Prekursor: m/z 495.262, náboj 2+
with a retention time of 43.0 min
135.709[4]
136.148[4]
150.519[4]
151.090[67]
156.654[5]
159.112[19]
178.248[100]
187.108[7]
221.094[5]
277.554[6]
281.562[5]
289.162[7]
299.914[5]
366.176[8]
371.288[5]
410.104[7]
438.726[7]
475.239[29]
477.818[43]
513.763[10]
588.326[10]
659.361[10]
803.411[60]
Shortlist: {"SVGSAIWNR": "almost certain"}
Modifications: none
Theoretical neutral mass: 988.5090 Da
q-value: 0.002
Taxon: Homo sapiens
Measured neutral mass: 988.509 Da
Marked peaks:
- 159.112: a2
- 187.108: b2
- 289.162: y2
- 475.239: y3
- 588.326: y4
- 659.361: y5
- 803.411: y7

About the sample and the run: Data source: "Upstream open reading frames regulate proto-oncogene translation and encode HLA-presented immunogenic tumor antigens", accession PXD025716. Sample from Homo sapiens. Conditions of this sample: material: CD34-enriched hematopoietic progenitor cells from mobilized blood; clinical group: benign (no hematological malignancy); extract: HLA class I peptides (W6/32 immunoaffinity); method: nano-LC-MS/MS, Orbitrap Fusion Lumos, CID, positive. A protease was not used on the sample before the peptides were measured. Fragmented by CID.